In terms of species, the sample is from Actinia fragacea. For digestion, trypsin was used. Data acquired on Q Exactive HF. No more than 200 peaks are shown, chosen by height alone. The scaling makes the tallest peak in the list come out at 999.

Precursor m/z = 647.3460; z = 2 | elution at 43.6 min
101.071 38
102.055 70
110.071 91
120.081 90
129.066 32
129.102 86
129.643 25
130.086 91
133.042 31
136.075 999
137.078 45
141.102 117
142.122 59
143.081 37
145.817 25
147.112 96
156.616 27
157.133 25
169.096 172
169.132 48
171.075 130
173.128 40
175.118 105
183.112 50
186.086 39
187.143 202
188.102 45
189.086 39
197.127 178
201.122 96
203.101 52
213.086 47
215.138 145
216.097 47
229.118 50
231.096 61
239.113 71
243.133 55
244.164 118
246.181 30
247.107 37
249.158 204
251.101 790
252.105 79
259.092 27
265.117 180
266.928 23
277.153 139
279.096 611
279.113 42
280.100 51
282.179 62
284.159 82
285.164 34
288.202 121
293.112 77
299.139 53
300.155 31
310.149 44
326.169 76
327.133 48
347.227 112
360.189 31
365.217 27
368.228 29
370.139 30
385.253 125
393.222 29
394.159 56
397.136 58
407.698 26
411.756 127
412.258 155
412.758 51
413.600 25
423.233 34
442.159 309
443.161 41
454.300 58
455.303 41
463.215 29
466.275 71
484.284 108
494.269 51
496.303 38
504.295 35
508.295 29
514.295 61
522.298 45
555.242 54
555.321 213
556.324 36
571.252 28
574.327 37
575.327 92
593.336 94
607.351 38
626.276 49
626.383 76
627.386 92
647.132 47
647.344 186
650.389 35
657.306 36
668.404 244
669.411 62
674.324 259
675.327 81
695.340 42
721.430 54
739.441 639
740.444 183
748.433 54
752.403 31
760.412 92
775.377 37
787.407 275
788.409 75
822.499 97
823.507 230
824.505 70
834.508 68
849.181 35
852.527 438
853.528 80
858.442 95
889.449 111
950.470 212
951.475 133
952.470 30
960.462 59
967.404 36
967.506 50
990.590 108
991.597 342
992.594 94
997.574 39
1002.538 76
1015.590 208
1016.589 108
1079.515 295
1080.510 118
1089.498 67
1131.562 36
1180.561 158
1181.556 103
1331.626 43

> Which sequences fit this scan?
DYYLALAHTVK, probability 99%

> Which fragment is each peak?
immonium H 110.07; y1-H2O 129.10; y1-NH3 130.09; immonium Y 136.08; immonium Y isotope 137.08; y1 147.11; TV-CO internal 173.13; TV-H2O internal 183.11; TV internal 201.12; HT internal 239.11; y2 246.18; YL-CO internal 249.16; a2 251.10; a2 isotope 252.11; YL internal 277.15; b2 279.10; b2 isotope 280.10; YY-CO internal 299.14; AHT internal 310.15; YY internal 327.13; y3 347.23; ALAH internal 393.22; LAHT internal 423.23; b3 442.16; b3 isotope 443.16; y4-H2O 466.28; y4 484.28; y9++ 508.30; b4 555.24; y5 555.32; y5 isotope 556.32; b5 626.28; parent++ 647.34; y6-H2O 650.39; y6 668.40; y6 isotope 669.41; y7-H2O 721.43; y7 739.44; y7 isotope 740.44; y8-H2O 834.51; y8 852.53; y8 isotope 853.53; y9-H2O 997.57; y9 1015.59; y9 isotope 1016.59

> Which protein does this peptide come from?
Alpha-1,4 glucan phosphorylase (LOC116296092, A0A6P8HU41, Actinia tenebrosa), residues 52 to 62.

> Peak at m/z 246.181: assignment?
m/z 246.181 corresponds to y2, i.e. the last 2 residues (VK), charge 1+.

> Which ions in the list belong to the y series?
y1, y2, y3, y4, y5, y6, y7, y8 and y9.